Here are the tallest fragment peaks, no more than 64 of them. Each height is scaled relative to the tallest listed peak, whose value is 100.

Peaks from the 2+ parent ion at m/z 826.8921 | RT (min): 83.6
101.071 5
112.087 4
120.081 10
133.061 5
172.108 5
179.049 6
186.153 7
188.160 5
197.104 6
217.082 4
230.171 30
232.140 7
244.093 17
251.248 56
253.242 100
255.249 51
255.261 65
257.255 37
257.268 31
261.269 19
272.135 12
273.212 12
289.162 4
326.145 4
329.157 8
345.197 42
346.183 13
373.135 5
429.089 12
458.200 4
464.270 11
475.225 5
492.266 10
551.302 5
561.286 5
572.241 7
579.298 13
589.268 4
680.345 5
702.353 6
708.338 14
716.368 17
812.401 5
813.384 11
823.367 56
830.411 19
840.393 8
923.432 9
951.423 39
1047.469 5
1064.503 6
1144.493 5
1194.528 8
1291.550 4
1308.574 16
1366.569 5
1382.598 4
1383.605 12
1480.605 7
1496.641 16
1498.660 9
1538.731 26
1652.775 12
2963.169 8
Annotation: 133.061 (y1) | 289.162 (y2) | 346.183 (y3) | 475.225 (y4) | 589.268 (y5) | 702.353 (y6) | 830.411 (y7) | 1308.574 (y11) | 345.197 (b1) | 492.266 (b2) | 579.298 (b3) | 708.338 (b4) | 823.367 (b5) | 951.423 (b6) | 1064.503 (b7) | 272.135 (y2-NH3) | 329.157 (y3-NH3) | 458.200 (y4-NH3) | 572.241 (y5-NH3) | 812.401 (y7-H2O) | 813.384 (y7-NH3) | 1144.493 (y10-NH3) | 1291.550 (y11-NH3) | 561.286 (b3-H2O) | 464.270 (a2) | 551.302 (a3) | 680.345 (a4) | 923.432 (a6) | 1652.775 (parent) | 373.135 (internal EDQ) | 101.071 (imm(Q)) | 112.087 (imm(R-NH3)) | 120.081 (imm(F)) | 230.171 (whole tag)
Putative IDs:
1. (+229.16)-DFSEDQLNEGRN | 99%
Mass error: +3.4 ppm
Source protein: Transgelin (A0A3Q2DJT9)
Precursor neutral mass: 1651.770 Da
Cleavage: one end was not made by the enzyme

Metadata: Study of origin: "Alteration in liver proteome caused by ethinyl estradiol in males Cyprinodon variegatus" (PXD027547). The sample material stems from Cyprinodon variegatus. Cleaved with trypsin. The instrument was LTQ Orbitrap Elite.